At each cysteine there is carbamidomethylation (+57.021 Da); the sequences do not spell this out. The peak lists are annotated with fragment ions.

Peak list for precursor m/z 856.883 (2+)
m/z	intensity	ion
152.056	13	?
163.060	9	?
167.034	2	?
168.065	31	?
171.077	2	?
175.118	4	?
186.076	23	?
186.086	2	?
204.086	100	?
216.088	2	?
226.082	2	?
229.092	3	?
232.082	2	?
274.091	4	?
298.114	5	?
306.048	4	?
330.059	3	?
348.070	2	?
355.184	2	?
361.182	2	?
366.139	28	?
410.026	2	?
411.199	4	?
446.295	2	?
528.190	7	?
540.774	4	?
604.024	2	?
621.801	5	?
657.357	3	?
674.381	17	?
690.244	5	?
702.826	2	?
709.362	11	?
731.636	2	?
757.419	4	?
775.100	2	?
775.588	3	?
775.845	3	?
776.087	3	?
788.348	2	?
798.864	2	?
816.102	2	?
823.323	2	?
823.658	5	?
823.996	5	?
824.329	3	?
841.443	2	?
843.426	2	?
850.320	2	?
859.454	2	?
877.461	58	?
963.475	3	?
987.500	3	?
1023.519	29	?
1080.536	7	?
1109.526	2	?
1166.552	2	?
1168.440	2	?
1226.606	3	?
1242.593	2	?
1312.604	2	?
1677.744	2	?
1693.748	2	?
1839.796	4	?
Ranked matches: no confident match
Measured neutral mass: 1711.751 Da

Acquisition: Peptides were produced with trypsin as the protease. Fragmentation: HCD.